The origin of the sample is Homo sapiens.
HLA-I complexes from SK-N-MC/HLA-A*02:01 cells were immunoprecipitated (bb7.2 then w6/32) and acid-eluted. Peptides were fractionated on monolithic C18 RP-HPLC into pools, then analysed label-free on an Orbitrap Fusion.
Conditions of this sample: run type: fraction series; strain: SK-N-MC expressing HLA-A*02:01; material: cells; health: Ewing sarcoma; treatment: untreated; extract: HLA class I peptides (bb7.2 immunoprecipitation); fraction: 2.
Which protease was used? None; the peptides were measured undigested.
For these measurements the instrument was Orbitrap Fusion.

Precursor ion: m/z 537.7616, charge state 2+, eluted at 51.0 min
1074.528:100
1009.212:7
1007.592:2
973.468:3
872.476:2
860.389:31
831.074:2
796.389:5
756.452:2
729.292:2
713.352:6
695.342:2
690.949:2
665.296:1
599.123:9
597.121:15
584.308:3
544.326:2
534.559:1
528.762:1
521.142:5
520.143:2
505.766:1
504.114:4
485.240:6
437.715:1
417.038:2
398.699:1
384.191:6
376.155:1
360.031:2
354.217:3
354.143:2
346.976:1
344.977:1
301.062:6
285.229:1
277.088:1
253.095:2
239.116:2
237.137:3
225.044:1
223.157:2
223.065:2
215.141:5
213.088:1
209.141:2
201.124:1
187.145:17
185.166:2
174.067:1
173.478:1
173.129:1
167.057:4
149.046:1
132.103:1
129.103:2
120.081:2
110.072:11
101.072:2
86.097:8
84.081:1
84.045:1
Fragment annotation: y1 +I 132.103 | y4 +HTD 485.240 | y6 +VE 713.352 | y7 +M[Oxidation] 860.389 | y8 +L 973.468 | b2 +TL 215.141 | y6-H2O 695.342 | y7-CH4SO 796.389 | a2 187.145 | precursor-CH4SO(2+) 505.766 | precursor-H2O(2+) 528.762 | precursor 1074.528 | internal HTD 354.143 | internal M[Oxidation]VE 376.155 | immonium E-H2O 84.045 | immonium L/I 86.097 | immonium H 110.072
Plausible peptides:
1. TLM[Oxidation]VEHTDI, secure
Molecular formula: C45H75N11O17S; Calculated mass: 1073.5063 Da; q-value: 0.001; Taxon: Homo sapiens; Observed mass: 1073.509 Da